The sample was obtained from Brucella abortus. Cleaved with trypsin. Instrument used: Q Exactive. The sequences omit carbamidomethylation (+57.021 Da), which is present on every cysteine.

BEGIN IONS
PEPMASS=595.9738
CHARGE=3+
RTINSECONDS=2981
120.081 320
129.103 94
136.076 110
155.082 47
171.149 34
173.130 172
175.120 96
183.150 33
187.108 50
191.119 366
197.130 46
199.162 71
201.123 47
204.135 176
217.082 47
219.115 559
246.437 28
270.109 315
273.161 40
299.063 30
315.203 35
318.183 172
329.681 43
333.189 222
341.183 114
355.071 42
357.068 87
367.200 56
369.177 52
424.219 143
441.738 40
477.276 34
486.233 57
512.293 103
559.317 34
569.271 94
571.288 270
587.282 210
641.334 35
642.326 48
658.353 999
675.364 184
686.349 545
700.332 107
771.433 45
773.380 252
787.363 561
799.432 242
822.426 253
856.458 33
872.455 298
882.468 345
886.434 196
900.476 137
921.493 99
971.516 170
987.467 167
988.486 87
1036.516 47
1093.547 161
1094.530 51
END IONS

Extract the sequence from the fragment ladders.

With m/z 595.9738 and charge 3+, the precursor has a neutral mass of 1784.900 Da.

In the y series, reading runs from the C-terminus and begins at water plus a proton (19.018):
y2 204.135: +185.117 = a gap, perhaps G + K
y3 367.200: +163.065 = Y
y4 424.219: +57.019 = G
y5 571.288: +147.069 = F
y6 700.332: +129.044 = E
y7 787.363: +87.031 = S
y8 886.434: +99.071 = V
End of the y ladder to MH+: 899.47 = an unresolved gap

The b-ion series, read from the N-terminus, with a start of 1.007 (one proton):
b? 486.233: +485.226 = an unresolved gap
b? 587.282: +101.049 = T
b? 686.349: +99.067 = V
b? 799.432: +113.083 = L/I
b? 900.476: +101.044 = T

Putting the steps together: [485.226]TVLTVSEFGY[185.117]. This is not a full sequence. L stands for leucine or isoleucine, which have the same mass.

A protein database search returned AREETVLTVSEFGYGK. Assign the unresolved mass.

- AREE: calculated 485.223, observed 485.226
- GK: calculated 185.116, observed 185.117
Total: 1784.894 Da calculated, 1784.900 Da from the precursor.

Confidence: 99%
Ion assignments: 120.081 imm F, 129.103 y1-H2O, 136.076 imm Y, 173.130 int TV-CO, 187.108 y2-NH3, 201.123 int TV, 204.135 y2, 217.082 int SE, 367.200 y3, 424.219 y4, 441.738 b8-H2O 2+, 486.233 b4, 569.271 b5-H2O, 571.288 y5, 587.282 b5, 642.326 y12-NH3 2+, 658.353 a6, 686.349 b6, 700.332 y6, 771.433 a7, 787.363 y7, 799.432 b7, 882.468 b8-H2O, 886.434 y8, 900.476 b8